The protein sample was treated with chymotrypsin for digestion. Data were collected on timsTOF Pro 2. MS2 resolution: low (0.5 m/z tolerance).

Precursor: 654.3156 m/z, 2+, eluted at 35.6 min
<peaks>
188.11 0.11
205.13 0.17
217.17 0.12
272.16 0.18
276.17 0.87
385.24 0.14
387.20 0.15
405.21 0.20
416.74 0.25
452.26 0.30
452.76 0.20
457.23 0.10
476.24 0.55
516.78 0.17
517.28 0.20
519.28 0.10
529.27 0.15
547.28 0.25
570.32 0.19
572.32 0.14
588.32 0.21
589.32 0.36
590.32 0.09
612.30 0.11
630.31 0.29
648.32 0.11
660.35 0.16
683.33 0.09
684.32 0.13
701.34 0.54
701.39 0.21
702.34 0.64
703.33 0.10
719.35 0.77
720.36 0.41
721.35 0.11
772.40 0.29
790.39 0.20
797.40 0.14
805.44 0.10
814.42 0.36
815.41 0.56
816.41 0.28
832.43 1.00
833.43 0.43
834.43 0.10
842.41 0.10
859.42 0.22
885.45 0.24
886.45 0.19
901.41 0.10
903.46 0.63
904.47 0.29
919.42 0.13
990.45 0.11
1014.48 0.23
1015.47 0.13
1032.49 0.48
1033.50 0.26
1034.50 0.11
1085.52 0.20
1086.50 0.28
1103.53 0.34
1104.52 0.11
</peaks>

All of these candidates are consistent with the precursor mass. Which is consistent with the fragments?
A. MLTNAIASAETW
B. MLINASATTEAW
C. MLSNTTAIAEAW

Option: C; peptide: MLSNTTAIAEAW.

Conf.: secure
Assigned peaks: 832.43 b8 | 276.17 y2 | 719.35 b7 | 702.34 b7-NH3 | 903.46 b9 | 815.41 b8-NH3 | 476.24 y4 | 701.34 b7-H2O | 1032.49 b10 | 833.43 b8 M+1 | 720.36 b7 M+1 | 814.42 b8-H2O | 589.32 y5 | 1103.53 b11 | 630.31 b6-H2O | 904.47 b9 M+1 | 1086.50 b11-NH3 | 816.41 b8-NH3 M+1 | 1033.50 b10 M+1 | 547.28 b5 | 885.45 b9-H2O | 1014.48 b10-H2O | 405.21 y3 | 1085.52 b11-H2O | 205.13 y1 | 660.35 y6 | 387.20 y3-H2O | 529.27 b5-H2O | 217.17 a2 | 1104.52 b11 M+1 | 648.32 b6 | 703.33 b7-NH3 M+1 | 519.28 a5 | 590.32 y5 M+1